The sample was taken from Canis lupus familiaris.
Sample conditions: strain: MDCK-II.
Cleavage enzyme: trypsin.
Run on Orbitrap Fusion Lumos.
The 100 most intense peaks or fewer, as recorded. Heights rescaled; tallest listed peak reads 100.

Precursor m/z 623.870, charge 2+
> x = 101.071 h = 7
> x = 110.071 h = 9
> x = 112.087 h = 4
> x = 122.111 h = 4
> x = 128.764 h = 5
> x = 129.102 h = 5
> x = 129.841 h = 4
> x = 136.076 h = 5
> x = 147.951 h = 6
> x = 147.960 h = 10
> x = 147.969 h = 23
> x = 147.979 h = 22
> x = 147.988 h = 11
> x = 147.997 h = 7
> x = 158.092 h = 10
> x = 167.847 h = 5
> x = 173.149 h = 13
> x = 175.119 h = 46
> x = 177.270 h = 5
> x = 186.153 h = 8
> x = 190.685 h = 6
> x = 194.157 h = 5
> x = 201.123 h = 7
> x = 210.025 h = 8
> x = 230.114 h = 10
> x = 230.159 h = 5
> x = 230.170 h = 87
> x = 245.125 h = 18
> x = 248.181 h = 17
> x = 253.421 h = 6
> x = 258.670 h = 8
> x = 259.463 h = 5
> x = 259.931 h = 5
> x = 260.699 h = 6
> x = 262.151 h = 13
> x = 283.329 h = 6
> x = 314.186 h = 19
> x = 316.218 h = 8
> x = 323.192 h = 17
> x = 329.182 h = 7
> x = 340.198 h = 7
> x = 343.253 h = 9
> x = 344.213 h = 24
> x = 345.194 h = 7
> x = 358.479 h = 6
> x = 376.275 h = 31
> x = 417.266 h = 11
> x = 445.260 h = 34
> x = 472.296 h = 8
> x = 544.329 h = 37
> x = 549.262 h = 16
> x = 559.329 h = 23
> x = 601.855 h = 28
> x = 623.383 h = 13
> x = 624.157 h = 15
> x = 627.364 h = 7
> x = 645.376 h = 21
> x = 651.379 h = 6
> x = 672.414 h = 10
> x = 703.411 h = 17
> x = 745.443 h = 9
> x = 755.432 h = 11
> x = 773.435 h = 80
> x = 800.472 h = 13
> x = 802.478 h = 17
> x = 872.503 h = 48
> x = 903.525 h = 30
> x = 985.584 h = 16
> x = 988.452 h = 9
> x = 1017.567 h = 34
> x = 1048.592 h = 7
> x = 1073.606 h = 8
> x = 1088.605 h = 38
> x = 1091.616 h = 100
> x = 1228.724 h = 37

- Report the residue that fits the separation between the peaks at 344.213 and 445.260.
  The residue matching the gap of 101.047 is threonine (T), residue mass 101.048.

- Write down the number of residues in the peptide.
  Residues: 9.

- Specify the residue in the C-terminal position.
  Residue: arginine (R).

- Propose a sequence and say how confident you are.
  [+229.1629]-NTVTQVLSR
Confidence: 0.99

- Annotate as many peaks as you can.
  175.119 y1, 262.151 y2, 703.411 y6, 802.478 y7, 903.525 y8, 344.213 b1, 445.260 b2, 544.329 b3, 645.376 b4, 773.435 b5, 872.503 b6, 985.584 b7, 158.092 y1-17, 245.125 y2-17, 627.364 b4-18, 316.218 a1, 417.266 a2, 745.443 a5, 329.182 internal-VTQ, 101.071 imm(Q), 112.087 imm(R-17), 230.170 intact tag

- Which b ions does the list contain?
  b1, b2, b3, b4, b5, b6 and b7.

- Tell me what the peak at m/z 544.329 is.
  m/z 544.329 = b3; the first 3 residues (NTV), charge 1+.